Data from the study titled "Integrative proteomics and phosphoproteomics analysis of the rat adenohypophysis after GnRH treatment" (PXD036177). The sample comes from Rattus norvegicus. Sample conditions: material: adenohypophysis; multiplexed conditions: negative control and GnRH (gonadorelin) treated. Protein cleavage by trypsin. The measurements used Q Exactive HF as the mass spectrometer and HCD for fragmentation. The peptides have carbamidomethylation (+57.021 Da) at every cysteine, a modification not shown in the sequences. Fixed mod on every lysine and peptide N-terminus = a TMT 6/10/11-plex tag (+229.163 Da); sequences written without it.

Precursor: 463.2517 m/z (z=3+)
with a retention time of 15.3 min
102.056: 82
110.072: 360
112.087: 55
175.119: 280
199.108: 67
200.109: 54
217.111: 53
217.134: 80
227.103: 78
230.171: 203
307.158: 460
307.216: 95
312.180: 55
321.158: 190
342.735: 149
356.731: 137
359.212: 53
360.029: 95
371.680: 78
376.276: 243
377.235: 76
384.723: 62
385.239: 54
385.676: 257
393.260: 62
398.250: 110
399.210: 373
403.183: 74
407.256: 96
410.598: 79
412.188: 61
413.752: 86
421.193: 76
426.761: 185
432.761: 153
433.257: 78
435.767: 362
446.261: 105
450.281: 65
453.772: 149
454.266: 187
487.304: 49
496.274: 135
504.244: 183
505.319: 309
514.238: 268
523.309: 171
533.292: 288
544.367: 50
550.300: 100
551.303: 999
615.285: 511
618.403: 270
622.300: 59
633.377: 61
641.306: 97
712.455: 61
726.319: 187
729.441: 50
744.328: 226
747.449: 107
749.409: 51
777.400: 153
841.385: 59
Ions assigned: 376.28 -> y1 | 505.32 -> y2 | 618.40 -> y3 | 747.45 -> y4 | 504.24 -> b2 | 641.31 -> b3 | 321.16 -> b3(2+) | 385.68 -> b4(2+) | 487.30 -> y2-H2O | 729.44 -> y4-H2O | 102.06 -> immonium E | 110.07 -> immonium H | 230.17 -> tag ion
Matches: {"NCHELEK": "near certain"}
Modified residues: only the fixed ones; Intensity explained: 24%; Order not fixed by the main ion series: N1-C2